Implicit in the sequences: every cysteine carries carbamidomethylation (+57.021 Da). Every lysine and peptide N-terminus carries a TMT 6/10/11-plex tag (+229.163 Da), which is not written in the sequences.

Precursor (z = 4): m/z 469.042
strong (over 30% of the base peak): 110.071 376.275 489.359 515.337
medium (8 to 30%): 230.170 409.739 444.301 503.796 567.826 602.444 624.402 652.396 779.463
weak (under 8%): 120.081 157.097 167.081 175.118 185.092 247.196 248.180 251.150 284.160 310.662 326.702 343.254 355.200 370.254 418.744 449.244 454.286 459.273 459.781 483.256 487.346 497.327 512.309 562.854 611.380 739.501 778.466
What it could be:
1. LTAHPSVAQHLLK | 0.99
Chemical formula: C80[13C]8H147N21[15N]2O21 | Intensity explained: 89% | Bond coverage: 11 of 12 | Residues the ladder does not order: V7-A8
Matched peaks: 110.07 H immonium, 489.36 y(2), 515.34 b(3), 376.28 y(1), 230.17 intact tag, 602.44 y(3), 652.40 b(4), 444.30 b(2), 567.83 b(9) 2+, 503.80 b(8) 2+, 409.74 b(6)-H2O 2+, 624.40 a(4), 459.27 b(7)-H2O 2+, 739.50 y(4), 487.35 a(3), 418.74 b(6) 2+, 185.09 int. PS, 562.85 y(8) 2+, 370.25 y(4) 2+, 326.70 b(4) 2+, 483.26 int. PSVAQ, 343.25 b(1), 611.38 y(9) 2+, 251.15 int. HL, 284.16 int. PSV, 497.33 b(3)-H2O, 355.20 int. PSVA, 157.10 int. PS-CO, 167.08 int. PS-H2O

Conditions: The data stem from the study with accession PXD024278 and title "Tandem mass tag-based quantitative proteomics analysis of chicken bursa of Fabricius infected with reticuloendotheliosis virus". The material is from Gallus gallus. Experimental condition: strain: specific-pathogen-free chicken; material: bursa of Fabricius; fraction: 5. The protease used was trypsin. Acquisition: HCD on Q Exactive Plus.